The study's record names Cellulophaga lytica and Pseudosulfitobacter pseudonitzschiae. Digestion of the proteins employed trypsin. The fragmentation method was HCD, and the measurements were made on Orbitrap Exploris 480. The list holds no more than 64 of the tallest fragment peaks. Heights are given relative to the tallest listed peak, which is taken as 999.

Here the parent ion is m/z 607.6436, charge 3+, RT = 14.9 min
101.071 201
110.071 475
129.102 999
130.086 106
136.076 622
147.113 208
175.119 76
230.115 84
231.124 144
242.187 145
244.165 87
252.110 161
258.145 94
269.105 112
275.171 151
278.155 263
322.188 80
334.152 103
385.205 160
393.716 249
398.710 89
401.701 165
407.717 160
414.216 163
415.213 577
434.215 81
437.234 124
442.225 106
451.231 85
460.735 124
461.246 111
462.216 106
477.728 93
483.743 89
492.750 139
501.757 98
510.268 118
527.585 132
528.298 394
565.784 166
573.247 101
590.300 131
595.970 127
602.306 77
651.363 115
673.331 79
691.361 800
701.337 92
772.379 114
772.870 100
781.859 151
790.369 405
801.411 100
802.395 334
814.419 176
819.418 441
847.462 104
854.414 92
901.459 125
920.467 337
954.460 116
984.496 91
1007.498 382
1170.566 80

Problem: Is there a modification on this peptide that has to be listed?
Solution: No modifications to list.

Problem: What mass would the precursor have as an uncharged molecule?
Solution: Computed: 1819.909 Da. Method: (m/z − 1.00728) × 3.

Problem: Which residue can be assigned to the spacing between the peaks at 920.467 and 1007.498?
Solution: Observed 87.031, residue mass 87.032, matched to serine (S).

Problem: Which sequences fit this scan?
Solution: IKHNGTYSTQYLHMK (99%)

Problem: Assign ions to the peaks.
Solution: {"101.071": "immonium Q", "110.071": "immonium H", "129.102": "y(1)-H2O+", "130.086": "y(1)-NH3+", "136.076": "immonium Y", "147.113": "y(1)+", "230.115": "int TQ", "242.187": "b(2)+", "252.110": "int HN", "269.105": "int HM", "278.155": "y(2)+", "398.710": "b(7)-H2O++", "401.701": "y(6)-NH3++", "407.717": "b(7)++", "414.216": "int YLH", "415.213": "y(3)+", "442.225": "b(8)-H2O++", "451.231": "b(8)++", "460.735": "y(7)++", "492.750": "b(9)-H2O++", "501.757": "b(9)++", "528.298": "y(4)+", "565.784": "b(10)++", "651.363": "b(6)+", "691.361": "y(5)+", "772.379": "b(13)++", "781.859": "y(13)-NH3++", "790.369": "y(13)++", "802.395": "y(6)-NH3+", "814.419": "b(7)+", "819.418": "y(6)+", "854.414": "y(14)++", "901.459": "b(8)+", "920.467": "y(7)+", "984.496": "b(9)-H2O+", "1007.498": "y(8)+", "1170.566": "y(9)+"}

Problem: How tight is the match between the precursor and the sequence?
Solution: The theoretical m/z is 607.6419, which gives an error of +2.8 ppm.

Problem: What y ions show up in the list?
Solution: y1, y2, y3, y4, y5, y6, y7, y8, y9, y13 and y14.